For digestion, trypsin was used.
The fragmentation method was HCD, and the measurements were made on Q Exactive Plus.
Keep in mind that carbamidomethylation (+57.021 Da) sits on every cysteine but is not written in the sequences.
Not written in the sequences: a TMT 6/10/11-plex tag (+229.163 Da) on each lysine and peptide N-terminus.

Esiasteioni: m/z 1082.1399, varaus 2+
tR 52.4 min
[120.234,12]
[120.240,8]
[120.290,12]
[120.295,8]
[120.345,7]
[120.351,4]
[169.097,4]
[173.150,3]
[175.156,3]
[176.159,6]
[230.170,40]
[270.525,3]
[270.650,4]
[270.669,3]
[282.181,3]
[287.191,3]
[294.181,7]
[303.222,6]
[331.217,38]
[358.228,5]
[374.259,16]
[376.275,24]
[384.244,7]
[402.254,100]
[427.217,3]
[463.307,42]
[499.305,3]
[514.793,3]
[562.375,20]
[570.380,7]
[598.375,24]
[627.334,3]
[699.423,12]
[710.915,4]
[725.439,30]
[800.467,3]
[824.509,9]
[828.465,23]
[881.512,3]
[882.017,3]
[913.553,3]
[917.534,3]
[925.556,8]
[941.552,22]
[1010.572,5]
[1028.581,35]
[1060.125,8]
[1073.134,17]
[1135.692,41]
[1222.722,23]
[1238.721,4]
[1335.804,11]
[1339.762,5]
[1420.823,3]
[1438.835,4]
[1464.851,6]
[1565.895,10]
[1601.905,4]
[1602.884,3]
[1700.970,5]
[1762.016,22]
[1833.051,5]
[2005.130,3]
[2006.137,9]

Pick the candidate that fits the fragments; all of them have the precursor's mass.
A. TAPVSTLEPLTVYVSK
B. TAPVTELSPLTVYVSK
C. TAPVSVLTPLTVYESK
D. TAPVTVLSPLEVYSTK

Choose B, TAPVTELSPLTVYVSK.

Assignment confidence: 99%
Labelled peaks: 376.275 [y1] | 463.307 [y2] | 562.375 [y3] | 725.439 [y4] | 824.509 [y5] | 925.556 [y6] | 1135.692 [y8] | 1222.722 [y9] | 1335.804 [y10] | 1464.851 [y11] | 1565.895 [y12] | 1762.016 [y14] | 881.512 [y14^2] | 1833.051 [y15] | 331.217 [b1] | 402.254 [b2] | 499.305 [b3] | 598.375 [b4] | 699.423 [b5] | 828.465 [b6] | 941.552 [b7] | 1028.581 [b8] | 1238.721 [b10] | 1339.762 [b11] | 1438.835 [b12] | 1601.905 [b13] | 1700.970 [b14] | 384.244 [b2-H2O] | 1010.572 [b8-H2O] | 1420.823 [b12-H2O] | 303.222 [a1] | 374.259 [a2] | 570.380 [a4] | 800.467 [a6] | 913.553 [a7] | 1073.134 [precursor-H2O^2] | 169.097 [AP internal] | 427.217 [PVTE internal] | 627.334 [PVTELS internal] | 230.170 [tag ion] | 882.017 [y14^2 isotope]